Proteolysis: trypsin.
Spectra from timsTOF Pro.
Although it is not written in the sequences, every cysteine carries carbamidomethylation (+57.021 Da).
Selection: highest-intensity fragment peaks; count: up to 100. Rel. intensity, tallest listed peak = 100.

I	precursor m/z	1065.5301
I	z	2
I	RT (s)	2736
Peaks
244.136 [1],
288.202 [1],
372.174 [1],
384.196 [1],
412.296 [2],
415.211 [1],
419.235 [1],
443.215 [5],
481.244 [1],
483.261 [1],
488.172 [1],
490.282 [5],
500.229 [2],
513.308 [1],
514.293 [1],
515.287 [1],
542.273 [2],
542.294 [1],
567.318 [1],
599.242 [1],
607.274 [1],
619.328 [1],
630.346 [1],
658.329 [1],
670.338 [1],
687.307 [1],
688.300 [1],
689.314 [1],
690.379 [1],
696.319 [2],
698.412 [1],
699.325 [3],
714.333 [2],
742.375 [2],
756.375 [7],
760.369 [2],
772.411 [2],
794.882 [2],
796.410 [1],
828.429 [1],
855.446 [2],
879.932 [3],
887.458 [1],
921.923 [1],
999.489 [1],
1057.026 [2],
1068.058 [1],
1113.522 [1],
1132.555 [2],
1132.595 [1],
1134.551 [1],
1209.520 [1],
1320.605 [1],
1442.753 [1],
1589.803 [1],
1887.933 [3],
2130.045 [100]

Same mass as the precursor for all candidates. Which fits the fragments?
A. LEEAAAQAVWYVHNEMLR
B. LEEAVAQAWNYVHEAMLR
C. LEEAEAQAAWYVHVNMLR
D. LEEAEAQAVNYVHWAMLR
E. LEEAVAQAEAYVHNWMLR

B, which is LEEAVAQAWNYVHEAMLR. Number of matched b and y ions: 6 for A, 13 for B, 6 for C, 7 for D and 8 for E.

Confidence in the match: 99%
Explained peaks:
- y2, 288.20
- y4, 490.28
- y5, 619.33
- y6, 756.38
- y7, 855.45
- y9, 1132.56
- y13++, 794.88
- y15++, 879.93
- y16, 1887.93
- b3, 372.17
- b4, 443.22
- b5, 542.27
- b16++, 921.92
- prec-NH3++, 1057.03
- prec, 2130.05